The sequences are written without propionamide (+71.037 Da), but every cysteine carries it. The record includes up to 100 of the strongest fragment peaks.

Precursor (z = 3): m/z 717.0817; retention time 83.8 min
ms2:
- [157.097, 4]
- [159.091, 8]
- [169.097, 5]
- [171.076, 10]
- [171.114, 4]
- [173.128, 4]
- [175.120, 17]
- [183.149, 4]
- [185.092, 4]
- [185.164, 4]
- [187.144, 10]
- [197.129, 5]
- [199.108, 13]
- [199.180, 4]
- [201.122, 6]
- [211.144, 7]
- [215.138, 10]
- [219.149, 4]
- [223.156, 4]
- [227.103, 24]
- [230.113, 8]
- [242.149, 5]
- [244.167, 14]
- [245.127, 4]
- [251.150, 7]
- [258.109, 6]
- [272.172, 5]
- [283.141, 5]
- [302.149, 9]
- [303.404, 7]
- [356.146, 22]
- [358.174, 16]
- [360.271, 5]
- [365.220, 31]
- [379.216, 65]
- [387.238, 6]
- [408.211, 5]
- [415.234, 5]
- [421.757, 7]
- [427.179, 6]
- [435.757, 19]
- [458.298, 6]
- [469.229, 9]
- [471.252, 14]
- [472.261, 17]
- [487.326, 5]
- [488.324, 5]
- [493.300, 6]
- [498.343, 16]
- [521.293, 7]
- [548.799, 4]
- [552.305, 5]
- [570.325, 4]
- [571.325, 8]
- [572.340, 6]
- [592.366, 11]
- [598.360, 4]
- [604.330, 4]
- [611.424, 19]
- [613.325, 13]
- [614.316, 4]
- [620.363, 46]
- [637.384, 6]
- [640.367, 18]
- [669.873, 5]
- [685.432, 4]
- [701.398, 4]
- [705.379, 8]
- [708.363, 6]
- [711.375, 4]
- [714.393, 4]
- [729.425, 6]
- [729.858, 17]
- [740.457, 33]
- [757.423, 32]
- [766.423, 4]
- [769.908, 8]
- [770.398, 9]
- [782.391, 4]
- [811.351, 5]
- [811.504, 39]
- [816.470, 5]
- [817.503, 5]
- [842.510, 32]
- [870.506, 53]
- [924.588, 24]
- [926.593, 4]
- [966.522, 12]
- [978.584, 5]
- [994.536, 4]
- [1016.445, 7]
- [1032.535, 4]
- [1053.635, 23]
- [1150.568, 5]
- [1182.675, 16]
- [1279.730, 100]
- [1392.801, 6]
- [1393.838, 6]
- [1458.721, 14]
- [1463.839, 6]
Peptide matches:
  RNHLVHLPEELAELPLIR (very high)
Modified residues: none
Precursor mass error: +3.0 ppm
Share of listed intensity explained: 59%
Bonds covered: 13 of 17
Protein match: DISP complex protein LRCH3 (LRCH3, Q96II8)
Protein positions: 205-222
Order not shown by the fragments: R1-H3, P15-I17
Explained peaks:
175.120	y1
183.149	internal-LP-CO
199.108	internal-PE-CO
211.144	internal-LP
223.156	internal-HL-CO
227.103	internal-PE
251.150	internal-HL
356.146	internal-PEE
379.216	b6++
408.211	b3
435.757	b7++
469.229	internal-LPEE
493.300	a4
498.343	y4
521.293	b4
548.799	b9++
592.366	a5
611.424	y5
613.325	b10++
620.363	b5
640.367	y11++
669.873	b11++
705.379	b12++
729.425	a6
757.423	b6
769.908	b13++
811.504	y7
842.510	a7
870.506	b7
924.588	y8
1053.635	y9
1182.675	y10
1279.730	y11
1392.801	y12

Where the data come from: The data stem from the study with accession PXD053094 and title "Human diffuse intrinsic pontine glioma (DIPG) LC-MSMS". In terms of species, the sample is from Homo sapiens. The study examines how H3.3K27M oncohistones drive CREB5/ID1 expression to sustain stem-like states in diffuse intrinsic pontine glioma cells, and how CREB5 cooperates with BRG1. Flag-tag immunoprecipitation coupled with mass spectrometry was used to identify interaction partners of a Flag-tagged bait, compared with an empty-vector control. Sample conditions: material: anti-Flag immunoprecipitate from whole-cell lysate; extract: Flag affinity pull-down, SDS-PAGE gel bands. Digestion of the proteins employed trypsin. The instrument was Q Exactive HF, and the fragmentation method was HCD.